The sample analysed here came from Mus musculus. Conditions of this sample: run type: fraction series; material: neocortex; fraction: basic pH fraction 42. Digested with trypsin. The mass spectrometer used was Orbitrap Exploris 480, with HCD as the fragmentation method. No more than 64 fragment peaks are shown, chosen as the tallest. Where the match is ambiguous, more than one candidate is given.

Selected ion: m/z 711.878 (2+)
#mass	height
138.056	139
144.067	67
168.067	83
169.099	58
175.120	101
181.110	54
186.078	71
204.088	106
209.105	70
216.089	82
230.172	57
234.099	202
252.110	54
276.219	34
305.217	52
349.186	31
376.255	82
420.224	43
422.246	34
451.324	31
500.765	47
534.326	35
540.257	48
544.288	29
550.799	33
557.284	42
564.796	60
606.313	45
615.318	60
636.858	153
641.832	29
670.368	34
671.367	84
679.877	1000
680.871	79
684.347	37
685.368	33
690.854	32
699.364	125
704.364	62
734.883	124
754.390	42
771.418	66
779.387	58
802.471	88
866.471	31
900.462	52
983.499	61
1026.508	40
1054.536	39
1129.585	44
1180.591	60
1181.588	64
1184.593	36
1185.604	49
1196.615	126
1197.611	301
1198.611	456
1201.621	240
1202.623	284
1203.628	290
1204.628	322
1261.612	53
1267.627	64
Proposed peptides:
1. (+304.21)-AM(+15.99)ETLHASSR, probable
Theoretical neutral mass: 1421.7258 Da
Explained intensity: 27%
Backbone bonds with an ion: 8 of 9
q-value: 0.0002
From protein: Gamma-aminobutyric acid type B receptor subunit 2 (Gabbr2, Q80T41)
Organism: Mus musculus
Neutral mass: 1421.741 Da
Residues the ladder does not order: none
Annotation: y1 = 175.120; y3 = 349.186; y4 = 420.224; y5 = 557.284; y6 = 670.368; y7 = 771.418; y8 = 900.462; b1 = 376.255; b5 = 866.471; y5-17 = 540.257; y7-17 = 754.390; y9-64 = 983.499; b5-64 = 802.471; precursor-64^2 = 679.877; tag ion = 305.217